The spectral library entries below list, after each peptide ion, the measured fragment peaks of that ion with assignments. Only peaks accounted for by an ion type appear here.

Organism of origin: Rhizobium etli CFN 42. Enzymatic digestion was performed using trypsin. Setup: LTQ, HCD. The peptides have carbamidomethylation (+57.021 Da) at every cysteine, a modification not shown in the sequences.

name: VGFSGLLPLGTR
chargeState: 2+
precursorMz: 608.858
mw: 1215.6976
mz_array: [543.328,913.551,826.518,656.413,120.081,1117.642,769.497,175.120,561.304,1060.624,157.098,304.167,235.109,292.130,533.310,333.190,258.146,274.120,405.215,391.199,526.301,646.396,177.103,207.114,895.539,373.189,371.231,205.098,674.387,349.153,446.274,448.221]
intensity_array: [100,72,57,51,47,24,19,8,8,8,7,7,7,6,6,5,5,5,4,4,4,4,4,4,4,3,3,3,3,3,2,2]
assignment: ["y5","y9","y8","y6","imm. F","y11","y7","y1","b6","y10","b2","b3","int. FS","int. GFS","a6","y3","int. SGL","int. GFS-H2O","int. FSGL","b4","y5-NH3","a7","int. GF-CO","int. FS-CO","y9-H2O","b4-H2O","int. SGLL","int. GF","b7","int. GFSG","y4","b5"]
Confidence in the match: 99%

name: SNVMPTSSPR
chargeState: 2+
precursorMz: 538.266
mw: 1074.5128
mz_array: [644.339,202.083,301.152,775.380,874.449,322.673,175.120,273.157,547.286,185.057,626.329,446.238,627.312,432.194,388.194,174.088,284.125,255.146,359.205,272.174]
intensity_array: [100,51,46,33,12,9,7,4,4,3,3,2,2,2,2,2,2,2,1,1]
assignment: ["y6","b2","b3","y7","y8","y6²⁺","y1","a3","y5","b2-NH3","y6-H2O","y4","y6-NH3","b4","y7²⁺","a2","b3-NH3","y2-NH3","y3","y2"]
Confidence in the match: 99%

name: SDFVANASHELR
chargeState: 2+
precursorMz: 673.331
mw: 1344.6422
mz_array: [897.457,350.136,826.420,120.081,996.526,641.340,712.377,572.302,288.204,449.233,498.767,449.204,554.307,203.067,880.432,219.150,175.120,664.819,421.210,520.242,247.145,1143.596,417.247,413.714,1058.457,809.392,705.324,664.325,492.248,563.790,979.501,629.814,879.447,431.193,322.141,175.072,332.126,502.233,362.173,1171.538,318.183,263.104]
intensity_array: [100,54,45,40,23,22,22,13,12,11,9,9,9,9,8,8,7,7,6,5,4,4,4,4,3,3,3,3,3,3,3,2,2,2,2,2,2,2,2,2,2,1]
assignment: ["y8","b3","y7","imm. F","y9","y5","y6","y10²⁺","y2","y8²⁺","y9²⁺","b4","y4","b2","y8-NH3","int. FV-CO","y1","p-NH3²⁺","a4","b5","int. FV","y10","y3","y7²⁺","b10","y7-NH3","b7","p-H2O²⁺","a5","y10-NH3²⁺","y9-NH3","y11²⁺","y8-H2O","b4-H2O","a3","a2","b3-H2O","b5-H2O","int. DFV","b11","int. FVA","int. DF"]
Confidence in the match: 99%

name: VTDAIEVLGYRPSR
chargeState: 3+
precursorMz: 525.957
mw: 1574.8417
mz_array: [688.373,738.897,630.860,538.799,595.341,173.129,201.124,175.120,474.276,300.157,729.891,288.120]
intensity_array: [100,70,36,28,27,22,22,18,9,8,6,6]
assignment: ["y12²⁺","y13²⁺","y11²⁺","y9²⁺","y10²⁺","a2","b2","y1","y8²⁺","int. DAI","y13-H2O²⁺","int. TDA"]
Confidence in the match: 99%

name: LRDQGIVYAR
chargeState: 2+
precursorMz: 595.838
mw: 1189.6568
mz_array: [175.120,921.482,1016.555,782.456,385.222,806.450,587.326,253.167,392.195,678.400,988.567,683.388,136.076,368.194,158.093,270.193,530.784,229.131,1060.553,508.290,246.157]
intensity_array: [100,50,28,28,25,22,21,19,16,16,15,14,14,14,13,12,12,11,11,10,9]
assignment: ["y1","y8","b9","b7","b3","y7","p-NH3²⁺","b2-NH3","y3-NH3","y6","a9","b6","imm. Y","b3-NH3","y1-NH3","b2","y9-NH3²⁺","y2-NH3","y9-NH3","y4","y2"]
Confidence in the match: 99%

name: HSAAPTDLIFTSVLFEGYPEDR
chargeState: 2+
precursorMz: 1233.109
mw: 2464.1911
mz_array: [367.174,1559.746,225.099,1224.600,110.072,736.329,296.137,175.120,1412.675,1224.099,516.244,680.304,1012.441,906.472,1311.627,1672.831,1785.915,793.387,349.164,865.370,1053.542,278.126,339.180,314.136,290.148,662.290,499.218,427.220,888.464,1322.690,765.394,1154.594,878.479,775.376,679.308,1900.937,197.104]
intensity_array: [100,67,65,58,51,43,41,38,35,35,33,30,30,30,29,28,25,24,20,17,14,13,13,13,12,11,9,8,8,8,8,7,7,7,7,6,6]
assignment: ["b4","y13","b2","y10","imm. H","y6","b3","y1","y12","p-H2O²⁺","y4","b7","y8","b9","y11","y14","y15","b8","b4-H2O","y7","b10","b3-H2O","a4","int. PTD","y2","b7-H2O","y4-NH3","int. PTDL","b9-H2O","b13-H2O","a8","b11","a9","b8-H2O","y5","y16","a2"]
Confidence in the match: 99%